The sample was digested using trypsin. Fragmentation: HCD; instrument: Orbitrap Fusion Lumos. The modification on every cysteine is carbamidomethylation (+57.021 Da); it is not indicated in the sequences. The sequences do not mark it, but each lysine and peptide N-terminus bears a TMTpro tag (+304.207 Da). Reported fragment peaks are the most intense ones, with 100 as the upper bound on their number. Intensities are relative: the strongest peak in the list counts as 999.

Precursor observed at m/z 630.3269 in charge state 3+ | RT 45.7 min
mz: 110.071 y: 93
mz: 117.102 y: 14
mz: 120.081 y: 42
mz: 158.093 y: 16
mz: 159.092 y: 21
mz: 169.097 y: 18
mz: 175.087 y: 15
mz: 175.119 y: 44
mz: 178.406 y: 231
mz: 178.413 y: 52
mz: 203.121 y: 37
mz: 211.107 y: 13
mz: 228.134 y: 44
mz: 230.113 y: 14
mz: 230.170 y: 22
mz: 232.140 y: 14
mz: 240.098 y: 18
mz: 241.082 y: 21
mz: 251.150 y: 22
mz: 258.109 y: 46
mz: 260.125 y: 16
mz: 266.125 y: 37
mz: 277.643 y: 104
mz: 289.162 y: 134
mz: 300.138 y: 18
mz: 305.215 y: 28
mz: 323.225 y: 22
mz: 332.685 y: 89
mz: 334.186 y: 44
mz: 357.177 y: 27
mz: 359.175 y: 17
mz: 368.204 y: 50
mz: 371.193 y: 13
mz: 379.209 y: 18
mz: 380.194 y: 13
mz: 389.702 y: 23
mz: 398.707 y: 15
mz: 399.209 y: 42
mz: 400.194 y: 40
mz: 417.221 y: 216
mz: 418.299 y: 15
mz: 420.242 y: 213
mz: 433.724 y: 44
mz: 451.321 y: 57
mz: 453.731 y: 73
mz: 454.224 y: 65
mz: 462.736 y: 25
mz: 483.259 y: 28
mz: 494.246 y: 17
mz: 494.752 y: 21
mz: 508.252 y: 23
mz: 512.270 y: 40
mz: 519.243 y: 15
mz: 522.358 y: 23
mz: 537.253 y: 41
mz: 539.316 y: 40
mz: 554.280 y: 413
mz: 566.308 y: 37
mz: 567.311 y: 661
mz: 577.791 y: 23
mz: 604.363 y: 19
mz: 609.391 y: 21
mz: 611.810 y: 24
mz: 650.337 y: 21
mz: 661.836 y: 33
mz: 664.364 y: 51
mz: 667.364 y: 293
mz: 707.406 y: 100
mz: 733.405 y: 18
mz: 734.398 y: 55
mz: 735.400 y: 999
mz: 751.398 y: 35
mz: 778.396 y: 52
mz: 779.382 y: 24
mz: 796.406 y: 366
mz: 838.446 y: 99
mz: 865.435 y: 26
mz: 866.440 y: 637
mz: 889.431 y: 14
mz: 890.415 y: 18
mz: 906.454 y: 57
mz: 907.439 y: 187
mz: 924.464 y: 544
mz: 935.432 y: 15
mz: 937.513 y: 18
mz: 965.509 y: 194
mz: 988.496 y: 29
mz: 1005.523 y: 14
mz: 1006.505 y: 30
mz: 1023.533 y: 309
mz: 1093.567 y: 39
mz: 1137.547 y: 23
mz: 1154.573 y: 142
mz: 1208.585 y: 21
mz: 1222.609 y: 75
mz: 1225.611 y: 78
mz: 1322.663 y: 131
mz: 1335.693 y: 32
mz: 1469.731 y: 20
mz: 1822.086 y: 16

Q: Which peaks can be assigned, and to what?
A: y1 at 175.119, y2 at 232.140, y3 at 289.162, y4 at 417.221, y5 at 554.280, y5++ at 277.643, y6 at 667.364, y6++ at 334.186, y7 at 796.406, y7++ at 398.707, y8 at 924.464, y8++ at 462.736, y9 at 1023.533, y9++ at 512.270, y10 at 1154.573, y10++ at 577.791, y11 at 1225.611, y12 at 1322.663, y12++ at 661.836, y13 at 1469.731, b1 at 420.242, b2 at 567.311, b3 at 664.364, b4 at 735.400, b5 at 866.440, b6 at 965.509, b7 at 1093.567, b8 at 1222.609, b9 at 1335.693, y1-NH3 at 158.093, y4-H2O at 399.209, y4-NH3 at 400.194, y5-NH3 at 537.253, y6-NH3 at 650.337, y7-H2O at 778.396, y7-NH3 at 779.382, y7-H2O++ at 389.702, y8-H2O at 906.454, y8-NH3 at 907.439, y8-H2O++ at 453.731, y8-NH3++ at 454.224, y9-H2O at 1005.523, y9-NH3 at 1006.505, y10-NH3 at 1137.547, y11-NH3 at 1208.585, a2 at 539.316, a4 at 707.406, a5 at 838.446, a6 at 937.513, internal-PA at 169.097, internal-VQ at 228.134, internal-QE-CO at 230.113, internal-QE-H2O at 240.098, internal-LH at 251.150, internal-QE at 258.109, internal-HQ at 266.125, internal-PAM at 300.138, internal-VQE at 357.177, internal-MVQ at 359.175, internal-QEL at 371.193, internal-LHQ at 379.209, internal-ELH at 380.194, internal-QELH at 508.252, imm(H) at 110.071, imm(F) at 120.081, intact tag at 305.215

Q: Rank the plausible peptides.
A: DFPAMVQELHQGGR
Probability: 0.99

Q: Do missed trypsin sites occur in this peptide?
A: Zero.

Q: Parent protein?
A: Lysosomal alpha-glucosidase (GAA, P10253), residues 423 to 436.

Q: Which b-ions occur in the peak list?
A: b1, b2, b3, b4, b5, b6, b7, b8 and b9.

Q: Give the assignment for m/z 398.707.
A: What appears at m/z 398.707 is y7++, namely the last 7 residues (ELHQGGR), charge 2+.